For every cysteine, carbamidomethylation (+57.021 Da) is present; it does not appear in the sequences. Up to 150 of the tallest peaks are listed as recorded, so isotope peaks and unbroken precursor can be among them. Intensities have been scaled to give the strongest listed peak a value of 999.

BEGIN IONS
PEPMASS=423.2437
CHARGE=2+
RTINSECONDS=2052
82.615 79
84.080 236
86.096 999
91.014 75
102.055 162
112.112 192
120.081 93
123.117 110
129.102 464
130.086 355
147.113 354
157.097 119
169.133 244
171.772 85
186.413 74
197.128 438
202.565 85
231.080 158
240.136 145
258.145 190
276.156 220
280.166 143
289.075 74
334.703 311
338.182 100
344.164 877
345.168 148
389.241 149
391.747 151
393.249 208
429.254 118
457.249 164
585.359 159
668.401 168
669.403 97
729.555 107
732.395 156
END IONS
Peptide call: [+26.0157]-LGM[+15.9949]LIEK [0.45] / [+26.0157]-LGM[+15.9949]LLEK [0.45]
The sequence fits with Ile and with Leu.
Annotated peaks under the best match: 84.08 = imm. K-NH3; 86.10 = imm. L/I; 102.06 = imm. E; 112.11 = a1; 129.10 = y1-H2O; 130.09 = y1-NH3; 147.11 = y1; 169.13 = a2; 197.13 = b2; 258.15 = y2-H2O; 276.16 = y2; 280.17 = b3-CH4SO; 344.16 = b3; 345.17 = b3 isotope; 389.24 = y3; 393.25 = b4-CH4SO; 429.25 = a4; 457.25 = b4; 585.36 = y5-CH4SO

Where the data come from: The biological source of the sample is Prevotella intermedia ATCC 25611 = DSM 20706. Sample details: strain: ATCC 25611. Digestion of the proteins employed trypsin. Spectrometer: Orbitrap Fusion Lumos.